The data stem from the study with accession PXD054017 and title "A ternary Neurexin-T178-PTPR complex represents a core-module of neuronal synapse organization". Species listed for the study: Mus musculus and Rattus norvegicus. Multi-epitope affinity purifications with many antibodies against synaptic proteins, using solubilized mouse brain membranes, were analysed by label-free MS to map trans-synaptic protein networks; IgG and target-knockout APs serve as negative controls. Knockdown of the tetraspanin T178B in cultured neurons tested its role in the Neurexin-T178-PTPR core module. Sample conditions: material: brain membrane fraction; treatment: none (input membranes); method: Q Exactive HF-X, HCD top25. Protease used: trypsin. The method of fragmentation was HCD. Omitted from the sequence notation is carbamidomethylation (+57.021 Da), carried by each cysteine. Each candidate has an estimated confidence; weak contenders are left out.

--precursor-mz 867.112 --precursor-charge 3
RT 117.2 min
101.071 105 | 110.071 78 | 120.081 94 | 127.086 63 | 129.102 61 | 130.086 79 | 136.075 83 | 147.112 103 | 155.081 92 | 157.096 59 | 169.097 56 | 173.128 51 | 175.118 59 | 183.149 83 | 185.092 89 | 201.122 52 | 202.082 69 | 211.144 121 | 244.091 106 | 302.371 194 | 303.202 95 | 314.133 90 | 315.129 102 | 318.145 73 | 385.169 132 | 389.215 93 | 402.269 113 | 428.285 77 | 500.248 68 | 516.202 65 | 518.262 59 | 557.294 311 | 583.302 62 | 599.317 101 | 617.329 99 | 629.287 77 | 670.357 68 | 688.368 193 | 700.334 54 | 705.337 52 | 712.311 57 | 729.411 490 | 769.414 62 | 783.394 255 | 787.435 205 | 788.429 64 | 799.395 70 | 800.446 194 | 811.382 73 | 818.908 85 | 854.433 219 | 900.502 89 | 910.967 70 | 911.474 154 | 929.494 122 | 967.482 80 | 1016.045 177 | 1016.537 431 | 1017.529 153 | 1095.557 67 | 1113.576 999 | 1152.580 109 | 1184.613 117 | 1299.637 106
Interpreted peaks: {"147.11": "y1", "303.20": "y3", "402.27": "y4", "729.41": "y7", "800.45": "y8", "929.49": "y9", "1016.54": "y10", "1113.58": "y11", "557.29": "y11++", "1184.61": "y12", "1299.64": "y13", "155.08": "b2", "318.15": "b3", "518.26": "b5", "617.33": "b6", "688.37": "b7", "787.44": "b8", "900.50": "b9", "129.10": "y1-H2O", "130.09": "y1-NH3", "911.47": "y9-H2O", "1095.56": "y11-H2O", "705.34": "y14-H2O++", "500.25": "b5-H2O", "599.32": "b6-H2O", "670.36": "b7-H2O", "769.41": "b8-H2O", "127.09": "a2", "157.10": "internal-VG", "169.10": "internal-AP", "173.13": "internal-SL-CO", "185.09": "internal-PS", "201.12": "internal-SL", "202.08": "internal-NS", "244.09": "internal-QD", "314.13": "internal-PSE", "315.13": "internal-AQD", "385.17": "internal-APSE", "583.30": "internal-PTEVGV", "101.07": "Q immonium", "136.08": "Y immonium", "788.43": "b8 iso1", "1017.53": "y10 iso1"}
Leading candidate: GPYSLVAVINSAQDAPSEAPTEVGVK [0.99]
Mods: none
Formula: C114H183N29O40
Monoisotopic mass: 2598.3177 Da
Explained intensity: 73%
Taxon: Mus musculus
Measured neutral mass: 2598.314 Da
Specificity: one end was not made by the enzyme
Order not fixed by the main ion series: G1-P2, S4-L5, N10-Q13, P20-E22, G24-V25